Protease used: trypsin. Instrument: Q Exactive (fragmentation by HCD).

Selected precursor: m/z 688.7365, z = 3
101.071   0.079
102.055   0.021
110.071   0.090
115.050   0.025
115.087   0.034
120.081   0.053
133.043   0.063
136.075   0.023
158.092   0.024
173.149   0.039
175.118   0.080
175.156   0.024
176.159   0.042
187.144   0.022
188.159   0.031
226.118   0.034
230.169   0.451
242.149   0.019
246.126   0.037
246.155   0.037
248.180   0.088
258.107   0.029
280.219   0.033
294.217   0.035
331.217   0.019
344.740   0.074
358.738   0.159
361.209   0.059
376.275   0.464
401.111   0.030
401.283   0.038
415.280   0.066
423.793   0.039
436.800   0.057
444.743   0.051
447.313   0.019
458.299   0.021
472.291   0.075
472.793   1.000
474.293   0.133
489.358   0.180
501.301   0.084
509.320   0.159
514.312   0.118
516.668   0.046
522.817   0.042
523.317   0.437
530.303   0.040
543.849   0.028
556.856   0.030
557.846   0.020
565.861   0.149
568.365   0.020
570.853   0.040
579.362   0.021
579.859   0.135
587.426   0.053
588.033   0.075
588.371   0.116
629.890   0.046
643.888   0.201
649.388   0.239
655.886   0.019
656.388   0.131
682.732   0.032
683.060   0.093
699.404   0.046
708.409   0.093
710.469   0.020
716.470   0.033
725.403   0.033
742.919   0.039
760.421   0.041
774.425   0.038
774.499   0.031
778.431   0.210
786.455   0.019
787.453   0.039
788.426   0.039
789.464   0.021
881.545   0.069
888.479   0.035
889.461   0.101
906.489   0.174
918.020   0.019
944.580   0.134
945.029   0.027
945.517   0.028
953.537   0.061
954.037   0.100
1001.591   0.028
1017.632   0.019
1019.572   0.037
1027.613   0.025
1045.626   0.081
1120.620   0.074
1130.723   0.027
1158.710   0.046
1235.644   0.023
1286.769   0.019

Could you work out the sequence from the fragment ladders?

The precursor at m/z 688.7365, charge 3+, has a neutral mass of 2063.188 Da.

Beginning at water plus a proton (19.018), read the y ions from the C-terminus:
y1 376.275: +357.257 = K(+229.16)
y2 489.358: +113.083 = L/I
y3 649.388: +160.030 = C(+57.02)
y4 778.431: +129.043 = E
y5 906.489: +128.058 = Q
y6 1019.572: +113.083 = L/I
y7 1120.620: +101.048 = T
y8 1235.644: +115.024 = D
Subtracting the last y ion from MH+: 828.55 = a gap (residues unknown)

With a proton (1.007) as the starting point, the b ladder from the N-terminus reads:
b1 587.426: +586.419 = K(+229.16) with the terminal +229.16
b2 716.470: +129.044 = E
b4 944.580: +228.110 = possibly D + L/I, or E + V, or M + P
b5 1045.626: +101.046 = T
b6 1158.710: +113.084 = L/I
b7 1286.769: +128.059 = Q

The complement of y 1235.644 lies 113.09 from b 716.470: L/I

The spectrum matches [TMT6plex]-K[TMT6plex]ELDTIQEC[Carbamidomethyl]IK[TMT6plex], whose calculated mass is 2063.191 Da. These steps cannot tell L from I.

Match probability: 99%
What each peak is: 376.28 [y1 +K[TMT6plex]], 489.36 [y2 +I], 649.39 [y3 +C[Carbamidomethyl]], 778.43 [y4 +E], 906.49 [y5 +Q], 1019.57 [y6 +I], 1120.62 [y7 +T], 1235.64 [y8 +D], 587.43 [b1 +[TMT6plex]-K[TMT6plex]], 294.22 [b1++], 716.47 [b2 +E], 358.74 [b2++], 415.28 [b3++ +L], 944.58 [b4 +D], 472.79 [b4++], 1045.63 [b5 +T], 523.32 [b5++], 1158.71 [b6 +I], 579.86 [b6++], 1286.77 [b7 +Q], 643.89 [b7++], 708.41 [b8++ +E], 788.43 [b9++ +C[Carbamidomethyl]], 760.42 [y4-H2O], 888.48 [y5-H2O], 889.46 [y5-NH3], 444.74 [y5-H2O++], 1027.61 [b5-H2O], 514.31 [b5-H2O++], 570.85 [b6-H2O++], 699.40 [b8-H2O++], 1017.63 [a5], 682.73 [precursor-H2O+++], 683.06 [precursor-NH3+++], 242.15 [int(IQ)], 258.11 [int(QE)], 101.07 [immonium Q], 102.06 [immonium E], 133.04 [immonium C(cam)], 230.17 [whole tag]